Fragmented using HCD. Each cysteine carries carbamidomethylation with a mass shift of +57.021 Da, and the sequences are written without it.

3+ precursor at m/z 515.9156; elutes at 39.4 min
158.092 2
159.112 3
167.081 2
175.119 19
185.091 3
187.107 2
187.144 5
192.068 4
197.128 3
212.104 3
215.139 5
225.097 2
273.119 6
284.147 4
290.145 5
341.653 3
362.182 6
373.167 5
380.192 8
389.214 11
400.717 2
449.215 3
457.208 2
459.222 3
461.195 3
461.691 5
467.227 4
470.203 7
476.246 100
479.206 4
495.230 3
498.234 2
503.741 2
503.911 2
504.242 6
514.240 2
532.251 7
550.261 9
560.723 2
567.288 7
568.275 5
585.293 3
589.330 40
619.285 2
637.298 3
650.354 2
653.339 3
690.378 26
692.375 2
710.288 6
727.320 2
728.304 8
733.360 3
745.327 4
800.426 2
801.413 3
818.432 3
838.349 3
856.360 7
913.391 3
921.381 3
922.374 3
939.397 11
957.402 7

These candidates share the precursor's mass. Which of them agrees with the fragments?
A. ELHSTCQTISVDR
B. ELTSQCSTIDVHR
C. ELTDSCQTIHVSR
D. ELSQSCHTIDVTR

A
Matches among the b and y ions: 14 for A, 1 for B, 1 for C and 1 for D.

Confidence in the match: very strong, 99%
Peak assignments:
- 158.092: y1-NH3+
- 159.112: internal SV-CO
- 175.119: y1+
- 187.107: internal SV
- 215.139: a2+
- 225.097: internal HS
- 273.119: y2-NH3+
- 290.145: y2+
- 362.182: b3-H2O+
- 380.192: b3+
- 389.214: y3+
- 400.717: y7-H2O++
- 449.215: b4-H2O+
- 459.222: y4-NH3+
- 467.227: b4+
- 470.203: b8-H2O++
- 476.246: y4+
- 479.206: b8++
- 550.261: b5-H2O+
- 568.275: b5+
- 589.330: y5+
- 690.378: y6+
- 710.288: b6-H2O+
- 728.304: b6+
- 800.426: y7-H2O+
- 801.413: y7-NH3+
- 818.432: y7+
- 838.349: b7-H2O+
- 856.360: b7+
- 939.397: b8-H2O+
- 957.402: b8+